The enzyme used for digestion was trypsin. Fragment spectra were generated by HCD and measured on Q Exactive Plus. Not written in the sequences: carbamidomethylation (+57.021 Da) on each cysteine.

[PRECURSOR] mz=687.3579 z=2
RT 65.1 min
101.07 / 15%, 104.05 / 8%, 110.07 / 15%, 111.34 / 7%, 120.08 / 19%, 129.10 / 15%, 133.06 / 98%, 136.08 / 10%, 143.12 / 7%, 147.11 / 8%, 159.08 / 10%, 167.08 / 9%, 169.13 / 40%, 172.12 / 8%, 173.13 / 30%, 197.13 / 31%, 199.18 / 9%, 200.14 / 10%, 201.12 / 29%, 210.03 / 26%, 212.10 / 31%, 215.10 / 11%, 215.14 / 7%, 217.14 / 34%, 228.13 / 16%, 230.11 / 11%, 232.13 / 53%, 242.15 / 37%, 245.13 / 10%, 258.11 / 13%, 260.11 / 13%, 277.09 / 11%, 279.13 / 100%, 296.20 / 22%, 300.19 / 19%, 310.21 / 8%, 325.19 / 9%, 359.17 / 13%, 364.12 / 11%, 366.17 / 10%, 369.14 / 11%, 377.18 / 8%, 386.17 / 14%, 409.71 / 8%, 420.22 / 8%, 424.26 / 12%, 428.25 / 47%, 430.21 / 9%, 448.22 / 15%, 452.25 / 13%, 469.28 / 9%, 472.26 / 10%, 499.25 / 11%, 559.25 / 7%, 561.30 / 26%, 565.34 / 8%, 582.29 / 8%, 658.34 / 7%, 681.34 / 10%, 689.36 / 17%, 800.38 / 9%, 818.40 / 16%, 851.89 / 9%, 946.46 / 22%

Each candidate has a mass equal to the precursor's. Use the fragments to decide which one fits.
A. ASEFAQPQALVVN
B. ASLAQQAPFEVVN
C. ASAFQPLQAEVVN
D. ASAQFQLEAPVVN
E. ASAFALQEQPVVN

Choose E, ASAFALQEQPVVN. Number of matched b and y ions: 3 for A, 3 for B, 5 for C, 6 for D and 11 for E.

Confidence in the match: 0.99
Peak identities: [(101.07, "imm. Q"), (120.08, "imm. F"), (133.06, "y1+"), (159.08, "b2+"), (212.10, "b3-H2O+"), (215.10, "y2-NH3+"), (230.11, "b3+"), (232.13, "y2+"), (296.20, "internal PVV"), (325.19, "internal QPV"), (359.17, "b4-H2O+"), (377.18, "b4+"), (386.17, "internal QEQ"), (420.22, "a5+"), (424.26, "internal QPVV"), (428.25, "y4+"), (430.21, "b5-H2O+"), (448.22, "b5+"), (499.25, "internal LQEQ"), (561.30, "b6+"), (689.36, "b7+"), (818.40, "b8+"), (946.46, "b9+")]